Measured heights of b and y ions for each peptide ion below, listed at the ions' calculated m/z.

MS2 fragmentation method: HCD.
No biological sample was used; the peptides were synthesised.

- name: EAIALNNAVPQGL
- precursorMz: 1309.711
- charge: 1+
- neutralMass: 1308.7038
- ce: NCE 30
201.0870 : 5 b2
314.1711 : 21 b3
317.1819 : 9 y3
385.2082 : 46 b4
414.2347 : 100 y4
498.2922 : 16 b5
513.3031 : 14 y5
612.3351 : 9 b6
726.3781 : 11 b7
797.4152 : 52 b8
896.4836 : 13 b9

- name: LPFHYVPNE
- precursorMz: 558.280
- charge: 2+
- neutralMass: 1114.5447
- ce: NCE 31
148.0604 : 24 y1
211.1441 : 4 b2
262.1034 : 21 y2
329.6710 : 2 b5^2
359.1561 : 96 y3
379.2052 : 7 b6^2
427.7316 : 4 b7^2
458.2245 : 3 y4
484.7531 : 2 b8^2
495.2714 : 15 b4
501.7376 : 2 y8^2
658.3348 : 35 b5
757.4032 : 100 b6
854.4559 : 2 b7
905.4152 : 1 y7
968.4988 : 9 b8
1002.4680 : 3 y8

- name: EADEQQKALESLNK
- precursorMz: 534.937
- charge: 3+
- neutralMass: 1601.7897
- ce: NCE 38
147.1128 : 36 y1
201.0870 : 7 b2
261.1557 : 100 y2
316.1139 : 4 b3
374.2398 : 23 y3
451.7689 : 9 y8^2
461.2718 : 69 y4
590.3144 : 65 y5
644.3488 : 4 y11^2
701.8622 : 9 y12^2
703.3985 : 41 y6
737.3808 : 3 y13^2
774.4356 : 44 y7
829.3687 : 1 b7
900.4058 : 2 b8
902.5306 : 16 y8
1030.5891 : 4 y9

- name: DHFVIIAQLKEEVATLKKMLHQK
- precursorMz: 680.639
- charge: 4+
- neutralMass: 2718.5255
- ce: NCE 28
147.1128 : 14 y1
253.0931 : 73 b2
275.1714 : 8 y2
392.7285 : 3 y6^2
400.1616 : 24 b3
456.7760 : 3 y7^2
499.2299 : 14 b4
513.3181 : 3 y8^2
561.6589 : 5 y14^3
599.3605 : 8 y10^2
612.3140 : 11 b5
642.0398 : 5 y16^3
647.8613 : 3 b11^2
656.3549 : 11 y5
665.7188 : 11 y17^3
688.7333 : 11 b18^3
703.4135 : 11 y18^3
712.3826 : 5 b12^2
725.3981 : 5 b6
732.4134 : 5 b19^3
741.1082 : 22 y19^3
774.1310 : 41 y20^3
777.9373 : 14 y13^2
784.4498 : 11 y6
796.4352 : 5 b7
797.4354 : 8 b14^2
815.7944 : 11 b21^3
823.1538 : 100 y21^3
841.9847 : 16 y14^2
858.4806 : 5 b22^3
898.5268 : 14 y15^2
962.5560 : 5 y16^2
998.0746 : 5 y17^2
1054.6167 : 5 y18^2

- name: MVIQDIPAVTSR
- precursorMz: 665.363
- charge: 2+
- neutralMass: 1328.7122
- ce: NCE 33
175.1190 : 4 y1
231.1162 : 51 b2
262.1510 : 2 y2
315.6821 : 5 y6^2
344.2002 : 9 b3
363.1987 : 7 y3
462.2671 : 2 y4
472.2588 : 2 b4
493.7669 : 2 y9^2
533.3042 : 4 y5
587.2858 : 8 b5
630.3569 : 100 y6
743.4410 : 28 y7
858.4680 : 44 y8
986.5266 : 39 y9
1099.6106 : 19 y10

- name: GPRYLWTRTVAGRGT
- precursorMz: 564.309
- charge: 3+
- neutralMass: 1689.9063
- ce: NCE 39
120.0655 : 35 y1
155.0815 : 27 b2
177.0870 : 16 y2
311.1826 : 32 b3
333.1881 : 100 y3
387.2083 : 14 b6^2
390.2096 : 22 y4
409.2356 : 19 y8^2
437.7321 : 5 b7^2
459.7594 : 19 y9^2
461.2467 : 89 y5
474.2459 : 16 b4
515.7827 : 35 b8^2
552.7991 : 54 y10^2
560.3151 : 86 y6
566.3065 : 19 b9^2
587.3300 : 73 b5
609.3411 : 68 y11^2
615.8408 : 14 b10^2
651.3593 : 27 b11^2
661.3628 : 89 y7
679.8701 : 57 b12^2
690.8727 : 97 y12^2
773.4093 : 41 b6
874.4570 : 14 b7
1358.7328 : 5 b12

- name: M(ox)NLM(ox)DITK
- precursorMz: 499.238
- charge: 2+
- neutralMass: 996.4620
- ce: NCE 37
147.1128 : 76 y1
248.1605 : 100 y2
262.0856 : 39 b2
312.1571 : 21 y5^2
361.2445 : 37 y3
375.1697 : 26 b3
476.2715 : 45 y4
623.3069 : 51 y5
637.2320 : 7 b5
736.3909 : 23 y6
850.4339 : 5 y7

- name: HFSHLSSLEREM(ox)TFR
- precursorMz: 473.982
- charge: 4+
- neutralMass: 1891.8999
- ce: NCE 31
175.1190 : 14 y1
255.1164 : 37 b4^2
285.1346 : 21 b2
311.6584 : 11 b5^2
322.1874 : 7 y2
355.1745 : 14 b6^2
372.1666 : 13 b3
398.6905 : 1 b7^2
423.2350 : 1 y3
428.2107 : 1 y6^2
492.7320 : 4 y7^2
507.9208 : 7 y12^3
509.2256 : 66 b4
549.2740 : 7 y8^2
585.9543 : 6 y14^3
592.7900 : 35 y9^2
636.3061 : 100 y10^2
692.8481 : 24 y11^2
761.3776 : 3 y12^2

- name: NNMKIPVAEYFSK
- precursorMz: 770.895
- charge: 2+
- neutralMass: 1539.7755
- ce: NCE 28
147.1128 : 5 y1
229.0931 : 34 b2
234.1448 : 9 y2
360.1336 : 23 b3
381.2133 : 9 y3
488.2286 : 8 b4
499.2604 : 2 b9^2
544.2766 : 13 y4
601.3126 : 43 b5
656.8521 : 4 y11^2
673.3192 : 5 y5
697.8423 : 2 b12^2
698.3654 : 2 b6
713.8736 : 3 y12^2
744.3563 : 7 y6
843.4247 : 3 y7
868.4709 : 2 b8
940.4775 : 100 y8
997.5135 : 7 b9
1053.5615 : 30 y9
1160.5769 : 3 b10
1181.6565 : 16 y10
1307.6453 : 3 b11
1312.6970 : 6 y11
1394.6772 : 3 b12

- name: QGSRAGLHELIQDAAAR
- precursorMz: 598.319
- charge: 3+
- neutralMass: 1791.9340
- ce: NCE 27
175.1190 : 3 y1
246.1561 : 2 y2
316.1616 : 3 y6^2
317.1932 : 2 y3
388.2303 : 17 y4
404.2146 : 32 b8^2
468.7359 : 100 b9^2
503.2572 : 24 y5
525.2780 : 70 b10^2
562.2964 : 10 y10^2
581.8200 : 28 b11^2
631.3158 : 55 y6
645.8493 : 11 b12^2
670.3631 : 18 b7
703.3628 : 15 b13^2
738.8813 : 2 b14^2
744.3999 : 43 y7
807.4220 : 8 b8
832.9450 : 5 y16^2
857.4839 : 36 y8
986.5266 : 21 y9
1162.6327 : 2 b11

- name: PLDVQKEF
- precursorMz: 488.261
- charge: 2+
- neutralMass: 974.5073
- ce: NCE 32
166.0863 : 71 y1
211.1441 : 58 b2
295.1288 : 4 y2
326.1711 : 100 b3
405.7214 : 24 b7^2
423.2238 : 77 y3
425.2395 : 41 b4
551.2824 : 28 y4
553.2980 : 32 b5
650.3508 : 18 y5
681.3930 : 9 b6
765.3777 : 64 y6
810.4356 : 5 b7
878.4618 : 52 y7

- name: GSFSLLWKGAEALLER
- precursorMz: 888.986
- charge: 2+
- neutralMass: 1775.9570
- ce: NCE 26
175.1190 : 13 y1
379.1612 : 5 b4
417.2456 : 3 y3
492.2453 : 12 b5
601.3668 : 12 y5
605.3293 : 18 b6
643.3668 : 12 y11^2
699.9088 : 3 y12^2
730.4094 : 4 y6
743.4248 : 9 y13^2
791.4086 : 17 b7
801.4465 : 9 y7
858.4680 : 100 y8
986.5629 : 58 y9
1172.6422 : 59 y10
1285.7263 : 20 y11